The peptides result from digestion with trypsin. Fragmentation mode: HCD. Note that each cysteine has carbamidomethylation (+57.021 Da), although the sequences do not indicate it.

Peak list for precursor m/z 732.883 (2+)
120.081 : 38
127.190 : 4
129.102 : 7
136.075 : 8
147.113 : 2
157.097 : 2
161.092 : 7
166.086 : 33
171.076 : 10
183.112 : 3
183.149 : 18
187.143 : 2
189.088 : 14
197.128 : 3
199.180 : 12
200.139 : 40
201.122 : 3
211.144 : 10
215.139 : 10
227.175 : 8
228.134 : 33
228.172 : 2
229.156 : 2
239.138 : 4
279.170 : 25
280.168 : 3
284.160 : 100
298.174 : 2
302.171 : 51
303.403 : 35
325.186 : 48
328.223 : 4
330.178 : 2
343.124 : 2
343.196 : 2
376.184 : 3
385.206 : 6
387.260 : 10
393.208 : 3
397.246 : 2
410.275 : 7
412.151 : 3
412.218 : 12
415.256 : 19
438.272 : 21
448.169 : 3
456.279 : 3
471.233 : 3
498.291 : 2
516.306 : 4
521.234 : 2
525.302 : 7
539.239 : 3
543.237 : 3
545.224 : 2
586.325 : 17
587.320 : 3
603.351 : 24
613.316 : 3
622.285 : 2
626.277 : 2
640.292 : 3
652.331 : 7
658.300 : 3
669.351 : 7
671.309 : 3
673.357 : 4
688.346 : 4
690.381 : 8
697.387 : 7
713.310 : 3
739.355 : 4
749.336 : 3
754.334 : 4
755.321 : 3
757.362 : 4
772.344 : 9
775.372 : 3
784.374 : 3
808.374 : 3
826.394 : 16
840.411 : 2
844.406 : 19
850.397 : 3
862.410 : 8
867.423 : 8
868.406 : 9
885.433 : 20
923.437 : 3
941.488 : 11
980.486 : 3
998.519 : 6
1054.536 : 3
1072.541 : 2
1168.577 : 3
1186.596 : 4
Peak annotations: 166.09 y1 +F; 279.17 y2 +L; 393.21 y3 +N; 603.35 y5 +PI; 690.38 y6 +S; 189.09 b2 +ST; 302.17 b3 +L; 415.26 b4 +I; 516.31 b5 +T; 688.35 b7 +DG; 775.37 b8 +S; 862.41 b9 +S; 1072.54 b11 +PI; 1186.60 b12 +N; 376.18 y3-NH3; 586.33 y5-NH3; 673.36 y6-NH3; 171.08 b2-H2O; 284.16 b3-H2O; 397.25 b4-H2O; 498.29 b5-H2O; 613.32 b6-H2O; 757.36 b8-H2O; 844.41 b9-H2O; 1054.54 b11-H2O; 1168.58 b12-H2O; 161.09 a2; 387.26 a4; 183.15 internal PI-CO; 187.14 internal TL-CO; 197.13 internal TL-H2O; 199.18 internal LI-CO; 200.14 internal IN-CO; 211.14 internal PI; 215.14 internal TL; 227.18 internal LI; 228.13 internal IN; 280.17 internal SPI-H2O; 298.17 internal SPI; 325.19 internal PIN; 328.22 internal TLI; 385.21 internal SSPI; 412.22 internal SPIN; 438.27 internal PINL; 120.08 imm F
Proposed peptide: STLITDGSSPINLF
Conf.: near certain
Also possible: none in contention
PTMs: none | Chemical formula: C65H105N15O23 | Theoretical neutral mass: 1463.7508 Da | Protein match: Major vault protein (MVP, A0A2B4S2W7) | Organism: Stylophora pistillata | Measured neutral mass: 1463.751 Da | Order not fixed by the main ion series: S1-T2, D6-G7, P10-I11